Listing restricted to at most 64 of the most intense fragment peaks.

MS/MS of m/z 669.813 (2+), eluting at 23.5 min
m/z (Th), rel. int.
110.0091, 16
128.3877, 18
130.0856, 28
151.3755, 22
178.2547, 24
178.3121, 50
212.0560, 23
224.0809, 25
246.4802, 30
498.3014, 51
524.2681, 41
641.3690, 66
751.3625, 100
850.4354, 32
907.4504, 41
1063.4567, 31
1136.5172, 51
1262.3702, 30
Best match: TTNDGVSQEM(+15.99)LK (prob. 0.90)
Mods: oxidation on M10 | Formula: C53H91N15O23S | Monoisotopic mass: 1337.6133 Da | Cleavages seen: 4 of 11 | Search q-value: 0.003 | Measured neutral mass: 1337.611 Da | Residues whose order the peaks leave open: N3-D4, S7-K12
Annotation: 130.0856 y1-NH3, 751.3625 y6, 850.4354 y7, 907.4504 y8, 1136.5172 y10

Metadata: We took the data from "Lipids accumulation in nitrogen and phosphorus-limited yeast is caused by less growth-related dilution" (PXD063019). The study covers Yarrowia lipolytica and Rhodotorula toruloides. Conditions of this sample: strain: IFO0880; material: cells; method: label-free data-dependent acquisition, Orbitrap Fusion Lumos. The protein sample was treated with trypsin for digestion. Precursors were fragmented using HCD.